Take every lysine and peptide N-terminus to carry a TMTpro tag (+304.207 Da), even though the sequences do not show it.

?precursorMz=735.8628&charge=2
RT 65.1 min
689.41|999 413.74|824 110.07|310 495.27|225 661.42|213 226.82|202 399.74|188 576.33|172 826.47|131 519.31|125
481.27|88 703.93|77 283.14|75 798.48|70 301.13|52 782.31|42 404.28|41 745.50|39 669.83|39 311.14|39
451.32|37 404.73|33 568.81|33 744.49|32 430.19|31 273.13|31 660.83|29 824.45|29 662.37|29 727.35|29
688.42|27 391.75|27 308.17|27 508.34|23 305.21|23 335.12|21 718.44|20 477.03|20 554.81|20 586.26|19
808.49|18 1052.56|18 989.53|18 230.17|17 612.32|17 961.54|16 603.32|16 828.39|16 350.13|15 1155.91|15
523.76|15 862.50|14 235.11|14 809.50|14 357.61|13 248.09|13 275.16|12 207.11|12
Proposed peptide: VDGLHYFSDN
P(correct): 0.99
Close rivals: none
Elemental formula: C60[13C]7H96N14[15N]2O21 | Calculated mass: 1469.7111 Da | Error: -0.1 ppm | Matched intensity: 78% | Cleavages seen: 9 of 9 | Termini: one end was not made by the enzyme | Residues the ladder does not order: none
Peaks accounted for:
248.09	y2
335.12	y3
782.31	y6
404.28	b1
519.31	b2
576.33	b3
689.41	b4
826.47	b5
413.74	b5++
989.53	b6
495.27	b6++
568.81	b7++
612.32	b8++
669.83	b9++
404.73	b5-H2O++
603.32	b8-H2O++
660.83	b9-H2O++
661.42	a4
798.48	a5
961.54	a6
727.35	precursor-NH3++
207.11	FS-CO internal
235.11	FS internal
273.13	HY-CO internal
283.14	YF-CO internal
301.13	HY internal
308.17	GLH internal
311.14	YF internal
350.13	FSD internal
110.07	imm. H
305.21	cleaved tag

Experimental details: The digesting enzyme was trypsin. Instrument used: Orbitrap Fusion Lumos.